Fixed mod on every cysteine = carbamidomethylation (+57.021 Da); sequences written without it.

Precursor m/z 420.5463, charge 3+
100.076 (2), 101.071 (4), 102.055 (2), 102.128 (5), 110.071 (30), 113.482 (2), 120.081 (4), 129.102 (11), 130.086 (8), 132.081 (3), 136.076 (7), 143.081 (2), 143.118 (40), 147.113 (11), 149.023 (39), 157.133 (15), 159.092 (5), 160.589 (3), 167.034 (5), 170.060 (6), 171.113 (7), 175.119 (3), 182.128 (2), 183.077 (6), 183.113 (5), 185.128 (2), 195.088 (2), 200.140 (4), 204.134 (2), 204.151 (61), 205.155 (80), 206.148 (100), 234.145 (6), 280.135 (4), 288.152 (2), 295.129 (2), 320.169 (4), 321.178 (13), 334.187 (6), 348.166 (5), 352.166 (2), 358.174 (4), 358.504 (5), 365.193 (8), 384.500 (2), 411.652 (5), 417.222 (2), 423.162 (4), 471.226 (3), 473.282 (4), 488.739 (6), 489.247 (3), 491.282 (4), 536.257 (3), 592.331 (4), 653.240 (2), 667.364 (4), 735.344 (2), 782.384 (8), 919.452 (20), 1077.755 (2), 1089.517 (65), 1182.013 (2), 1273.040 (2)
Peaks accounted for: 175.119 is y1 | 473.282 is y4 | 667.364 is y6 | 334.187 is y6 2+ | 782.384 is y7 | 919.452 is y8 | 488.739 is y9 2+ | 1089.517 is y10 | 171.113 is b2 | 536.257 is y10-H2O 2+ | 143.118 is a2 | 423.162 is int P[Oxidation]GHD | 101.071 is Q immonium | 110.071 is H immonium
Likeliest peptide: GLP[Oxidation]GHDGHQGLR
Confidence in the match: highly likely, 90%
Close rivals: none
Modified residues: oxidation on P3 | Molecular formula: C52H82N20O17 | Theoretical neutral mass: 1258.6167 Da | Precursor error: +0.3 ppm | Explained intensity: 29% | Bonds covered: 7 of 11 | Taxon: Danio rerio | Observed mass: 1258.617 Da | Residues whose order the peaks leave open: G1-L2, G7-H8, Q9-L11

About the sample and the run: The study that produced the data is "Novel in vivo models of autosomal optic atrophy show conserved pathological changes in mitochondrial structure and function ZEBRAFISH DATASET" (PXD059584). Biological source: Danio rerio. Sample conditions: material: larval heads. Proteolytic enzyme: trypsin. Which instrument? Q Exactive. Peaks come from MaxQuant's processed lists, in which most multiply charged fragments are given as 1+.